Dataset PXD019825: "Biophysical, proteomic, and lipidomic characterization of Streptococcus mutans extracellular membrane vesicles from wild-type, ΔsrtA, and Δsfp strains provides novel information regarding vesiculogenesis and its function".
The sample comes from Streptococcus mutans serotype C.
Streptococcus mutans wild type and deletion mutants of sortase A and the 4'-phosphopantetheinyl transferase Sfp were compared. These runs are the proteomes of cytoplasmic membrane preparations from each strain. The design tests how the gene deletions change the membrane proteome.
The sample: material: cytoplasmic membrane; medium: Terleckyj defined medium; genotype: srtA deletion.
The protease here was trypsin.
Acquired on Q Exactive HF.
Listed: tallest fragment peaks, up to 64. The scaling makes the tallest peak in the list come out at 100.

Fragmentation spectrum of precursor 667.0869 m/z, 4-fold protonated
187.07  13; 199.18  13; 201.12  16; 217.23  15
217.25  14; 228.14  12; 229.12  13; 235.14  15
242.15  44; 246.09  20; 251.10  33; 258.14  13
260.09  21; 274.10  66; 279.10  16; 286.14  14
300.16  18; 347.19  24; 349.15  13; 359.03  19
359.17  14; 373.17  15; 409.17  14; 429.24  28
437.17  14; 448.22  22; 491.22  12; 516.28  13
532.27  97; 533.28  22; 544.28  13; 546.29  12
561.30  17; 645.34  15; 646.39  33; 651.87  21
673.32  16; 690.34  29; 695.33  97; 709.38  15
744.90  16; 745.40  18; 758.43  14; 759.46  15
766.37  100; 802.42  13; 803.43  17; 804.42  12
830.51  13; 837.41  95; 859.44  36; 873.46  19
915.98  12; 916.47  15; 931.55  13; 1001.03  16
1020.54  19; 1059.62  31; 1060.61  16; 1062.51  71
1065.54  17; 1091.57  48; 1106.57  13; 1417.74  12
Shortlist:
- SADYVEGLINDAN[+0.9840]DKGATALTEIKR [0.98]
Modified residues: deamidation on N13
Calculated mass: 2664.3243 Da
Matched intensity: 32%
Backbone bonds with an ion: 15 of 24
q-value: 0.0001
Protein: NADP-dependent glyceraldehyde-3-phosphate dehydrogenase (IGS65_004625, A0AAX1K4Y0)
Taxon: Streptococcus mutans
Precursor neutral mass: 2664.318 Da
Identified fragments:
- b3, 274.10
- int(VEG), 286.14
- int(EGL), 300.16
- a4, 409.17
- b4, 437.17
- y5, 646.39
- y12(2+), 651.87
- y13(2+), 709.38
- y14(2+), 744.90
- y14(2+) M+1, 745.40
- y6, 759.46
- y15(2+), 802.42
- y7, 830.51
- y16(2+), 859.44
- y17(2+), 915.98
- y17(2+) M+1, 916.47
- y8, 931.55
- y19(2+), 1001.03
- y10, 1059.62
- b10, 1062.51
- y20(2+), 1065.54
- y21-NH3(2+), 1106.57
- y13, 1417.74